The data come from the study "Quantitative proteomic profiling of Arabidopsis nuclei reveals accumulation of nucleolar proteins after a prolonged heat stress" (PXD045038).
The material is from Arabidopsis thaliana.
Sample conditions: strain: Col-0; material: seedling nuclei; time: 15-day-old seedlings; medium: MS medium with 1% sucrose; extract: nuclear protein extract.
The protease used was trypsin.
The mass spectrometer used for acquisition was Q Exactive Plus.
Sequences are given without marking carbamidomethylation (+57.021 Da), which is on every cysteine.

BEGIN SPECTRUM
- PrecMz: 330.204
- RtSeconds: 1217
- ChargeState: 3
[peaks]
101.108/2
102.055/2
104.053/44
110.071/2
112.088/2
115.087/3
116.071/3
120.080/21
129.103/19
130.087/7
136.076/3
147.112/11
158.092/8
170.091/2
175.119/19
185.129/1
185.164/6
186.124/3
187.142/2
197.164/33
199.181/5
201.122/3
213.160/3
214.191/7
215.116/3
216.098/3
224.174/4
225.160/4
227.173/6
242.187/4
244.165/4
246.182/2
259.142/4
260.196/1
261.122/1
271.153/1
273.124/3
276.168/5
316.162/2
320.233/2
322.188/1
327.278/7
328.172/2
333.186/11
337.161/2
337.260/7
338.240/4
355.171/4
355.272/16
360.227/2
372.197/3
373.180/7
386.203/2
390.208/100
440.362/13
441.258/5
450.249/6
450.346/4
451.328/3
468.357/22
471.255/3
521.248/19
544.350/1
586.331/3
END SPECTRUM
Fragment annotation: 175.119 = y1; 276.168 = y2; 333.186 = y3; 390.208 = y4; 521.248 = y5; 242.187 = b2; 355.272 = b3; 468.357 = b4; 158.092 = y1-NH3; 259.142 = y2-NH3; 316.162 = y3-NH3; 372.197 = y4-H2O; 373.180 = y4-NH3; 224.174 = b2-H2O; 225.160 = b2-NH3; 337.260 = b3-H2O; 338.240 = b3-NH3; 450.346 = b4-H2O; 451.328 = b4-NH3; 101.108 = a1; 214.191 = a2; 327.278 = a3; 440.362 = a4; 216.098 = int(GGT); 104.053 = immonium M; 112.088 = immonium R-NH3
Hits: {"KILIMGGTR": "99%"}
Modified residues: none | Molecular formula: C43H81N13O11S | Backbone bonds with an ion: 7 of 8 | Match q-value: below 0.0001 | Stretches of unproven order: K1-I2